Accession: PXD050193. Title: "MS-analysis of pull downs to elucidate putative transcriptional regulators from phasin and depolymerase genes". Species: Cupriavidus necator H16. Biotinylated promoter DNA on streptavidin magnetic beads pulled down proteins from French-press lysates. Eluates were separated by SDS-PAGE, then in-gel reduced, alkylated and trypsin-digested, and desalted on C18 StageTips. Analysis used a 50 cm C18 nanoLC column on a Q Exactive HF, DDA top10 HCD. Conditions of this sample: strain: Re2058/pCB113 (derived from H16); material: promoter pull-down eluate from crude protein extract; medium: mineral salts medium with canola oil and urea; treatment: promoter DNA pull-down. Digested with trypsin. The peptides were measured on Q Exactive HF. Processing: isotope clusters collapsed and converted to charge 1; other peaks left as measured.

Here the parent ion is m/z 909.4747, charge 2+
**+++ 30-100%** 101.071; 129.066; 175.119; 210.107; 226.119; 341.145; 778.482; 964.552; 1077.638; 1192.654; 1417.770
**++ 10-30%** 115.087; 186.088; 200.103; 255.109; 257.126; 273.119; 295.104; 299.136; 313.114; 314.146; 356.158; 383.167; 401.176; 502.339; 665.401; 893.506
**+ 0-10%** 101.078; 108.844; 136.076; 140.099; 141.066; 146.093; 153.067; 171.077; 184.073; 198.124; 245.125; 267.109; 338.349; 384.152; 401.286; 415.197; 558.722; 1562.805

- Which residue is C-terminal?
  Arginine (R)

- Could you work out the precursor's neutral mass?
  From (m/z − 1.00728) × 2 we get 1816.935 Da.

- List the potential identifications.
  GAQGSPQDLADLYTLIR
Match confidence: 99%

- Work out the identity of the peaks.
  101.071 a2, 129.066 b2, 136.076 Y immonium, 175.119 y1, 186.088 QG internal, 198.124 PQ-CO internal, 200.103 AQ internal, 226.119 PQ internal, 255.109 QGS-H2O internal, 257.126 b3, 273.119 QGS internal, 314.146 b4, 341.145 PQD internal, 383.167 b5-H2O, 384.152 b5-NH3, 401.176 b5, 401.286 y3, 502.339 y4, 665.401 y5, 778.482 y6, 893.506 y7, 964.552 y8, 1077.638 y9, 1192.654 y10, 1417.770 y12

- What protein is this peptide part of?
  3-deoxy-D-manno-oct-2-ulosonic acid (Kdo) hydroxylase (H16_A0231, Q0KF38), residues 94 to 110.

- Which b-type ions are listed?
  b2, b3, b4 and b5.

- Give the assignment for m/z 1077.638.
  The peak at m/z 1077.638 is assigned to y9, which represents the last 9 residues (LADLYTLIR), charge 1+.